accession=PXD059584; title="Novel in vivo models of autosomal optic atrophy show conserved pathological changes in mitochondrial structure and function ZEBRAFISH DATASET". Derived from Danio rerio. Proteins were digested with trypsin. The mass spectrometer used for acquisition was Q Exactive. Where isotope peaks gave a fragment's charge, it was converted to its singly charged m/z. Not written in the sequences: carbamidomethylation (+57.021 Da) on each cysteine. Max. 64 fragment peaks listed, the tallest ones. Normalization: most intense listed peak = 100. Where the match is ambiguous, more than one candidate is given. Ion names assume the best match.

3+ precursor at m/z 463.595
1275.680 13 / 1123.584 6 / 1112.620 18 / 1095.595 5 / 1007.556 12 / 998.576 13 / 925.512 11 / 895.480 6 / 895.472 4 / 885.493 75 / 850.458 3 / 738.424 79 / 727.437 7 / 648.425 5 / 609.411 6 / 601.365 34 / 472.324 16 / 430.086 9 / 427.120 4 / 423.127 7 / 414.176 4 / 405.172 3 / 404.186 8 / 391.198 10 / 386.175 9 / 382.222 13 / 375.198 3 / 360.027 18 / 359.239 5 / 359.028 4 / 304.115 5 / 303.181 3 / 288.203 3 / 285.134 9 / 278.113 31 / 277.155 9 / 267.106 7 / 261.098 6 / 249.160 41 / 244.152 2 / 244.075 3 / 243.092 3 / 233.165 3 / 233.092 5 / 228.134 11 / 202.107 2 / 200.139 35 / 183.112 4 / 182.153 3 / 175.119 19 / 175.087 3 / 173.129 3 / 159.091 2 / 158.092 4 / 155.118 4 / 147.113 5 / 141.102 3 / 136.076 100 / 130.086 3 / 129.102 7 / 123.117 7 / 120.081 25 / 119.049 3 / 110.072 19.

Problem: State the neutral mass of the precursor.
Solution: The expression (m/z − 1.00728) × 3 evaluates to 1387.763 Da.

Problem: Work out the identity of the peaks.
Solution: 110.072 -> immonium H; 120.081 -> immonium F; 136.076 -> immonium Y; 158.092 -> y1-NH3; 175.119 -> y1; 200.139 -> internal NI-CO; 228.134 -> internal NI; 249.160 -> a2; 277.155 -> b2; 278.113 -> internal YN; 285.134 -> internal FH; 288.203 -> y2; 359.239 -> y3; 391.198 -> b3; 414.176 -> internal FHE; 472.324 -> y4; 601.365 -> y5; 738.424 -> y6; 885.493 -> y7; 998.576 -> y8; 1095.595 -> y9-NH3; 1112.620 -> y9; 1275.680 -> y10

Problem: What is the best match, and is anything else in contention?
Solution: LYNIFHELALR
Estimated confidence: 99%

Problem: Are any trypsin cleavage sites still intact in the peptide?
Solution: Missed cleavages: none.

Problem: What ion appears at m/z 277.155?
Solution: m/z 277.155: b2, the first 2 residues (LY), charge 1+.

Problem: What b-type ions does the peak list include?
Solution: b2 and b3.

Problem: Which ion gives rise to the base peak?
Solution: At m/z 136.076: immonium Y, corresponding to the immonium ion of tyrosine.